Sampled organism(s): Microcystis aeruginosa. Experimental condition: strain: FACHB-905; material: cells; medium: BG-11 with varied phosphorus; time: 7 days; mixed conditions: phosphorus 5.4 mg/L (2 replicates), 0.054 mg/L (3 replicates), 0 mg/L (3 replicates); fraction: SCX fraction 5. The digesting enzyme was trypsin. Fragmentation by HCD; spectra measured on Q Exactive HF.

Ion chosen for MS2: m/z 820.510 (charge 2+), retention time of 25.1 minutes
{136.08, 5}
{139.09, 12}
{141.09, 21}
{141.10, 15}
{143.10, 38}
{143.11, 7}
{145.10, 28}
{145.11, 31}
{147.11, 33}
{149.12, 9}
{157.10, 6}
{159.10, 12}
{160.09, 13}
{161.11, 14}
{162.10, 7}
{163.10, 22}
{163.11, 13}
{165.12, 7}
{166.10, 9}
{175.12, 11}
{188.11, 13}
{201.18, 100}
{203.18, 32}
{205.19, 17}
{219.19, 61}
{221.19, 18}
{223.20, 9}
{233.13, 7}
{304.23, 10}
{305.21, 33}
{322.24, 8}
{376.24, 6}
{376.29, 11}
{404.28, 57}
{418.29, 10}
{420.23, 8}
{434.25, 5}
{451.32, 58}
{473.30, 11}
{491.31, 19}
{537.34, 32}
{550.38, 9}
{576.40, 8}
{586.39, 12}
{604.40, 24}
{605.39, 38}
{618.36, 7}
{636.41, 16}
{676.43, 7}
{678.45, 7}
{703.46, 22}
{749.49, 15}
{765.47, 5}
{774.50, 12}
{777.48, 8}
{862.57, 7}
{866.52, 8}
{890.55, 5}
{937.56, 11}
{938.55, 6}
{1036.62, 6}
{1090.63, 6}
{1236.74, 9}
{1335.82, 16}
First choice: (itraq8)-VSLVATSGAVK(itraq8) [99%]
PTMs: an iTRAQ 8-plex tag on the N-terminus and an iTRAQ 8-plex tag on K11; Calculated monoisotopic mass: 1639.0130 Da; Intensity explained: 30%; Bond coverage: 9 of 10; Measured neutral mass: 1639.005 Da
Annotated peaks:
m/z 451.32: y1
m/z 550.38: y2
m/z 678.45: y4
m/z 765.47: y5
m/z 866.52: y6
m/z 937.56: y7
m/z 1036.62: y8
m/z 1236.74: y10
m/z 404.28: b1
m/z 491.31: b2
m/z 604.40: b3
m/z 703.46: b4
m/z 774.50: b5
m/z 1090.63: b9
m/z 473.30: b2-H2O
m/z 586.39: b3-H2O
m/z 376.29: a1
m/z 576.40: a3
m/z 305.21: cleaved tag